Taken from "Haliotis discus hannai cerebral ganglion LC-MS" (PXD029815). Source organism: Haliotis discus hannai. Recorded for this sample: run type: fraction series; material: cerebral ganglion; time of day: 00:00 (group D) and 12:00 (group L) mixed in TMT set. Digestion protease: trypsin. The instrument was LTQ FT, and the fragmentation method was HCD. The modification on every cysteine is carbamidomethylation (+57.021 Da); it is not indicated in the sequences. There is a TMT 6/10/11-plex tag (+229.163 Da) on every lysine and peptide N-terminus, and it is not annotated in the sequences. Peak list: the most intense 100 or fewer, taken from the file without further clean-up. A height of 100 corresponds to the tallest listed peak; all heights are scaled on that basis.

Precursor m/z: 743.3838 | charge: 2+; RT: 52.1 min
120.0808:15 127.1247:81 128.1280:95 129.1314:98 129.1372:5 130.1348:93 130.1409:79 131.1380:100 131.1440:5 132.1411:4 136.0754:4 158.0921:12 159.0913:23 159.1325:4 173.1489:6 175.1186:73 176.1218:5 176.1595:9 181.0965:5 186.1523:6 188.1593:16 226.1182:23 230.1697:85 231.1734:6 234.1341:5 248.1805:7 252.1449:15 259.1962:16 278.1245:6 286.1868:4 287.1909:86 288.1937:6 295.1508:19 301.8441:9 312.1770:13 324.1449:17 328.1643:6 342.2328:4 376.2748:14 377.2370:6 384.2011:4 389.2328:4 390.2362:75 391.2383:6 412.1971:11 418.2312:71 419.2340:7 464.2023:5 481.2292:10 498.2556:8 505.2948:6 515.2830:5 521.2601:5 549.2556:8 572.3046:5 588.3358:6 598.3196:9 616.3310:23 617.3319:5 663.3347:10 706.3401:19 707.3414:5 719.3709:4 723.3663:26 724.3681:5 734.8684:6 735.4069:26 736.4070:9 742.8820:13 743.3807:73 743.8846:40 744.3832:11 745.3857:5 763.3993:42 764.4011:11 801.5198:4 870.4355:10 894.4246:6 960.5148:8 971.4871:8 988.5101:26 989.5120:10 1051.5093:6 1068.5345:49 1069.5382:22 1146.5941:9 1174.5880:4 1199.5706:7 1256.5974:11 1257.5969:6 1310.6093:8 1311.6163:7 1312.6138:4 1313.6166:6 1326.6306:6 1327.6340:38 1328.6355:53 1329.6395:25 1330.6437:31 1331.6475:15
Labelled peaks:
ion	m/z
y(1)	175.12
y(2)	312.18
y(3)	498.26
y(5)	723.37
y(6)	870.44
y(7)	971.49
y(8)	1068.53
y(9)	1199.57
b(1)	287.19
b(2)	418.23
b(3)	515.28
b(4)	616.33
b(5)	763.40
b(7)	988.51
b(8)	1174.59
y(1)-NH3	158.09
y(2)-NH3	295.15
y(3)-NH3	481.23
y(5)-NH3	706.34
y(8)-NH3	1051.51
b(4)-H2O	598.32
a(1)	259.20
a(2)	390.24
a(4)	588.34
a(5)	735.41
a(7)	960.51
a(8)	1146.59
precursor-NH3++	734.87
precursor++	743.38
internal PQ	226.12
internal WH	324.14
internal PQW	412.20
internal PQWH	549.26
imm. F	120.08
imm. W	159.09
cleaved tag	230.17
tag reporter	127.12
tag reporter	128.13
tag reporter	129.13
tag reporter	129.14
tag reporter	130.13
tag reporter	130.14
tag reporter	131.14
tag reporter	131.14
tag reporter isotope	132.14
y(1) isotope	176.12
cleaved tag isotope	231.17
b(1) isotope	288.19
a(2) isotope	391.24
b(2) isotope	419.23
b(4) isotope	617.33
y(5)-NH3 isotope	707.34
y(5) isotope	724.37
a(5) isotope	736.41
precursor++ isotope	743.88
precursor++ 2nd isotope	744.38
b(5) isotope	764.40
b(7) isotope	989.51
y(8) isotope	1069.54
Candidate: GMPTFPQWHR
Confidence in the match: 99%
Modifications: only the fixed ones; Formula: C66[13C]4H101N18[15N]O15S; Cleavages seen: 8 of 9; Peptide ends: one end was not made by the enzyme